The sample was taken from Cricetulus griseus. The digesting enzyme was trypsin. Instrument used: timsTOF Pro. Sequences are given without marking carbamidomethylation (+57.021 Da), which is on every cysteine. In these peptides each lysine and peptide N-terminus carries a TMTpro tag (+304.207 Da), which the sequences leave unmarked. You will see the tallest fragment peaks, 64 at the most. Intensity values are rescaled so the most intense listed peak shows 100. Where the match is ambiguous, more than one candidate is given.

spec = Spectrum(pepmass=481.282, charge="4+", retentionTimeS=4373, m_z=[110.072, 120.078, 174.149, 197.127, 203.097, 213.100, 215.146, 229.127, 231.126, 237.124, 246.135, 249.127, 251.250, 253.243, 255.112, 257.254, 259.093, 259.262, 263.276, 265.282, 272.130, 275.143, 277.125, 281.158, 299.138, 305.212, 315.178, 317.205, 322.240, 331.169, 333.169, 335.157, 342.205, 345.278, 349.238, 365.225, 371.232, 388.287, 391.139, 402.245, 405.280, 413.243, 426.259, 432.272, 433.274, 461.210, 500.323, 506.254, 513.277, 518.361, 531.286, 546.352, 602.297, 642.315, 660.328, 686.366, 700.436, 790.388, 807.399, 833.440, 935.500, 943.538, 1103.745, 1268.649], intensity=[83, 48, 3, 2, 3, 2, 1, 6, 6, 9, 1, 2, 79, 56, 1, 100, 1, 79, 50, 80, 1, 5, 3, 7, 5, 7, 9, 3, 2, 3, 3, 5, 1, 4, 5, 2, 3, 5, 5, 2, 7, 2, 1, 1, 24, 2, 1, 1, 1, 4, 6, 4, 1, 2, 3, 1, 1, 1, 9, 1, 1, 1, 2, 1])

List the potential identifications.
QIHKFEELNR, probability 0.99

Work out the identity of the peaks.
| m/z | ion |
|---|---|
| 110.072 | Imm-H |
| 120.078 | Imm-F |
| 272.130 | y2-NH3+ |
| 305.212 | cleaved tag |
| 342.205 | b3++ |
| 402.245 | y3+ |
| 405.280 | a1+ |
| 433.274 | b1+ |
| 513.277 | y4-H2O+ |
| 518.361 | a2+ |
| 531.286 | y4+ |
| 546.352 | b2+ |
| 642.315 | y5-H2O+ |
| 660.328 | y5+ |
| 790.388 | y6-NH3+ |
| 807.399 | y6+ |

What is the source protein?
Eukaryotic translation initiation factor 3 subunit L (Eif3l, A0A8C2MQ91), residues 546 to 555.